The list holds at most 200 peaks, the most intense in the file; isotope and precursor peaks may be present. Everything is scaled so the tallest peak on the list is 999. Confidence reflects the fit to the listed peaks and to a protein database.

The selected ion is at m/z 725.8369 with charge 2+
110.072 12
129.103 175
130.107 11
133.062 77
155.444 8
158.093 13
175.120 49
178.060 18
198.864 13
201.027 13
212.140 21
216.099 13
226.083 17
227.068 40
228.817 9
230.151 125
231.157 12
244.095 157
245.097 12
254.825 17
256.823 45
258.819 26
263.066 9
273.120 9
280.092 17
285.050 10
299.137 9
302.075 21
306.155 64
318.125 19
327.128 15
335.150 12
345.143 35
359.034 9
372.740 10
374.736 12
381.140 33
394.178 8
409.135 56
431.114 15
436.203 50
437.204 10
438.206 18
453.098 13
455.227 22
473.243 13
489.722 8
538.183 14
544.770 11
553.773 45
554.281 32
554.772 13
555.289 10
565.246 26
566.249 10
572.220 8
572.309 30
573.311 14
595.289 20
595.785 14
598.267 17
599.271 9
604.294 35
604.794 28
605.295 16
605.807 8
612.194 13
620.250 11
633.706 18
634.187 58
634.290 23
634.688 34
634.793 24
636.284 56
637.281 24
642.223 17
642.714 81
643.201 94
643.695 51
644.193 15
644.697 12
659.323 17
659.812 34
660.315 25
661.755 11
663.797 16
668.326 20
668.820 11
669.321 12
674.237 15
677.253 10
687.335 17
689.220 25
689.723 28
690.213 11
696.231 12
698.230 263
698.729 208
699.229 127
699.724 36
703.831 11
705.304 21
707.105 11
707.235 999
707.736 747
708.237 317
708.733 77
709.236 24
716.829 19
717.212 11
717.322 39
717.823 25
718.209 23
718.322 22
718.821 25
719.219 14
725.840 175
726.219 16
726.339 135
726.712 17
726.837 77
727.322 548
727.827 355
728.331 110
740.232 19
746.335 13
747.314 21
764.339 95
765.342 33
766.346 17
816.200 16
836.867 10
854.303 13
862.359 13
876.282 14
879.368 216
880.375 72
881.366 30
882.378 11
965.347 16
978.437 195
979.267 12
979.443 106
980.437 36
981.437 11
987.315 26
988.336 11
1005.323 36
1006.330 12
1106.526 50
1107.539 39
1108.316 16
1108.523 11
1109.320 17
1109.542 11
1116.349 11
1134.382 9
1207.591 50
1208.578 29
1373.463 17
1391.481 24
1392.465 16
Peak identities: 175.120 [y1 +R], 335.150 [y2 +C(cam)], 436.203 [y3 +T], 565.246 [y4 +E], 636.284 [y5 +A], 764.339 [y6 +Q], 879.368 [y7 +D], 978.437 [y8 +V], 489.722 [y8++], 1106.526 [y9 +K], 553.773 [y9++], 1207.591 [y10 +T], 604.294 [y10++], 668.326 [y11++ +Q], 244.095 [b2 +DQ], 345.143 [b3 +T], 473.243 [b4 +K], 572.309 [b5 +V], 687.335 [b6 +D], 158.093 [y1-NH3], 318.125 [y2-NH3], 746.335 [y6-H2O], 747.314 [y6-NH3], 544.770 [y9-H2O++], 595.289 [y10-H2O++], 659.323 [y11-H2O++], 659.812 [y11-NH3++], 226.083 [b2-H2O], 227.068 [b2-NH3], 327.128 [b3-H2O], 455.227 [b4-H2O], 669.321 [b6-H2O], 216.099 [a2], 716.829 [precursor-H2O++], 717.322 [precursor-NH3++], 725.840 [precursor++], 245.097 [b2 isotope], 437.204 [y3 isotope], 554.281 [y9++ isotope], 566.249 [y4 isotope], 573.311 [b5 isotope], 595.785 [y10-H2O++ isotope], 604.794 [y10++ isotope], 605.295 [y10++ 2nd isotope], 660.315 [y11-NH3++ isotope], 717.823 [precursor-NH3++ isotope], 718.322 [precursor-NH3++ 2nd isotope], 718.821 [precursor-NH3++ 3rd isotope], 726.339 [precursor++ isotope], 726.837 [precursor++ 2nd isotope], 765.342 [y6 isotope], 766.346 [y6 2nd isotope], 880.375 [y7 isotope], 979.443 [y8 isotope], 1107.539 [y9 isotope]
Best candidate: DQTKVDQAETC(cam)R, probability 99%
Modifications: carbamidomethylation on C11; Monoisotopic mass: 1449.6518 Da; Explained intensity: 28%; Bonds covered: 11 of 11; From protein: Protein transport protein SSO2 (SSO2, Q59YF0); Protein positions: 115-126; Species: Candida albicans; Neutral mass: 1449.659 Da

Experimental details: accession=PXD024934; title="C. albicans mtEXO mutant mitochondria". Biological source: Candida albicans. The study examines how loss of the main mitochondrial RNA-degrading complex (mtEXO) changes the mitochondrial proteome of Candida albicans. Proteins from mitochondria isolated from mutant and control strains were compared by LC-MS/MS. Experimental condition: material: isolated mitochondria; extract: FASP trypsin digest. Enzyme: trypsin. For these measurements the instrument was LTQ Orbitrap Elite and fragmentation was done by HCD.